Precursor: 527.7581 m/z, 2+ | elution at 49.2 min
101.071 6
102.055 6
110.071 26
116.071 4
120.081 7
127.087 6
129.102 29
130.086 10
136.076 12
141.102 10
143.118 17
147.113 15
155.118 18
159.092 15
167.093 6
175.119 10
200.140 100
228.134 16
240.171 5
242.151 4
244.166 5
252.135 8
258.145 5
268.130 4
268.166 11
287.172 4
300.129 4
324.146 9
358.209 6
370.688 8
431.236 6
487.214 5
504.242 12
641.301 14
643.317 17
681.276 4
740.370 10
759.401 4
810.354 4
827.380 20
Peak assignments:
| m/z | ion |
|---|---|
| 102.06 | imm(E) |
| 110.07 | imm(H) |
| 129.10 | y1-H2O |
| 130.09 | y1-NH3 |
| 147.11 | y1 |
| 159.09 | imm(W) |
| 200.14 | a2 |
| 228.13 | b2 |
| 258.15 | y2-H2O |
| 324.15 | internal WH |
| 487.21 | y4-NH3 |
| 504.24 | y4 |
| 641.30 | y5 |
| 810.35 | y6-NH3 |
| 827.38 | y6 |
Possible sequences:
- (+57.02)-GIWHNNEK (0.70)
- something else (0.30)
Measured neutral mass: 1053.502 Da

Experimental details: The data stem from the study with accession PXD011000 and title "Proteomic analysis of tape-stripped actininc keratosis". The material is from Homo sapiens. Sample conditions: material: skin stratum corneum (tape strip); clinical group: actinic keratosis lesion. The enzyme used for digestion was trypsin. Note that the data were acquired on Q Exactive with HCD fragmentation.